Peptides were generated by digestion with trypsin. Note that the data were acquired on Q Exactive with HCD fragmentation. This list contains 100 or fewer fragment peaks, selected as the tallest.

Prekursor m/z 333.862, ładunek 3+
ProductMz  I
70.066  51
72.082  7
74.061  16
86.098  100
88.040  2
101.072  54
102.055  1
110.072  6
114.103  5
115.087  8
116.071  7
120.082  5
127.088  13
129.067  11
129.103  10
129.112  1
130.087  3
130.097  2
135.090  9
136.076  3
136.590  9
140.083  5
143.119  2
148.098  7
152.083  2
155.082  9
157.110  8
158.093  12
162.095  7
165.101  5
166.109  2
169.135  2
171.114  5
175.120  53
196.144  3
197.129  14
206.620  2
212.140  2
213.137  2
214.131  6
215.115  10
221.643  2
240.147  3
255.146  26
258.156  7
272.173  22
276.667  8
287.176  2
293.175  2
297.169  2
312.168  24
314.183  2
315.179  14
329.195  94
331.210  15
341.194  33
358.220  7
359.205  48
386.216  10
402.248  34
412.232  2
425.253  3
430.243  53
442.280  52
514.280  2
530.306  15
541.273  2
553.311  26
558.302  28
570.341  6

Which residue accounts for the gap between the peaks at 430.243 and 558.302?
The residue mass of glutamine (Q) is 128.059, which matches the gap of 128.059.

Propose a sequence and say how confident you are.
RTTAQLGPR (prob. 0.99)

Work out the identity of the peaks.
P immonium = 70.066, T immonium = 74.061, L/I immonium = 86.098, Q immonium = 101.072, int(GP-CO) = 127.088, a1 = 129.112, y2++ = 136.590, int(LG-CO) = 143.119, int(GP) = 155.082, y1-H2O = 157.110, y1-NH3 = 158.093, y3++ = 165.101, int(LG) = 171.114, y1 = 175.120, b4-H2O++ = 206.620, y4++ = 221.643, b2-H2O = 240.147, y2-NH3 = 255.146, b2 = 258.156, y2 = 272.173, y3-NH3 = 312.168, y3 = 329.195, a3 = 331.210, b3-H2O = 341.194, b3 = 359.205, a4 = 402.248, b4-H2O = 412.232, y4-NH3 = 425.253, b4 = 430.243, y4 = 442.280, a5 = 530.306, b5-NH3 = 541.273, y5-NH3 = 553.311, b5 = 558.302, y5 = 570.341

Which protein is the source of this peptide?
Heat shock protein 75 kDa, mitochondrial (TRAP1, Q12931), residues 38 to 46.

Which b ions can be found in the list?
b2, b3, b4 and b5.

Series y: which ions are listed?
y1, y2, y3, y4 and y5.